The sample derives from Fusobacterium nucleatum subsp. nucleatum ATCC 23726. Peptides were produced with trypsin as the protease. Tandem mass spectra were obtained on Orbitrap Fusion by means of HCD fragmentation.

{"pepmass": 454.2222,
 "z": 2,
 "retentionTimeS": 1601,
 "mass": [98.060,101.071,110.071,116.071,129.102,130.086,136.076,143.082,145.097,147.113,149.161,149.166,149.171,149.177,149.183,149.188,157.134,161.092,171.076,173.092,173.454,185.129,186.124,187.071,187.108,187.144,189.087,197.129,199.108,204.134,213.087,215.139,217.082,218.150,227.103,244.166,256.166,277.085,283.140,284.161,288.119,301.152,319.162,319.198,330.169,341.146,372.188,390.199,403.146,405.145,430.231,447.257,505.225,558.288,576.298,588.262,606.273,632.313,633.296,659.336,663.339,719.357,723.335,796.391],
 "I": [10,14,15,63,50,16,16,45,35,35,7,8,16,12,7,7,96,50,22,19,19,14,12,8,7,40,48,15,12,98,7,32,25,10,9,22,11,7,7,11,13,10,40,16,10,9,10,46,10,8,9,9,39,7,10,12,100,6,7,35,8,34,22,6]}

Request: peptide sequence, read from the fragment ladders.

For the precursor at m/z 454.2222 in charge state 2+, the neutral mass is 906.430 Da.

The y ions, taken from the C-terminus, build up from water plus a proton (19.018):
y1 147.113: +128.095 = K
y2 204.134: +57.021 = G
y3 319.162: +115.028 = D
y4 390.199: +71.037 = A
y5 505.225: +115.026 = D
y6 606.273: +101.048 = T
y7 719.357: +113.084 = L/I
Subtracting the last y ion from MH+: 188.08 = a gap that could be G + M, or S + T

What the steps support is [gap 188.08]LTDADGK; they leave the rest open. L is written for L/I.

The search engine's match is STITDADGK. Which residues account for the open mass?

188.08: ST, 188.080 by calculation
The whole peptide comes to 906.429 Da, against 906.430 measured.

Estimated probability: 99%
What each peak is: 129.10 [y1-H2O+] | 130.09 [y1-NH3+] | 147.11 [y1+] | 161.09 [a2+] | 171.08 [b2-H2O+] | 186.12 [y2-H2O+] | 187.07 [DA internal] | 187.11 [y2-NH3+] | 187.14 [TI-CO internal] | 189.09 [b2+] | 197.13 [TI-H2O internal] | 204.13 [y2+] | 215.14 [TI internal] | 217.08 [TD internal] | 284.16 [b3-H2O+] | 288.12 [TDA internal] | 301.15 [y3-H2O+] | 319.16 [y3+] | 330.17 [ITD internal] | 372.19 [y4-H2O+] | 390.20 [y4+] | 403.15 [TDAD internal] | 505.23 [y5+] | 588.26 [y6-H2O+] | 606.27 [y6+] | 719.36 [y7+]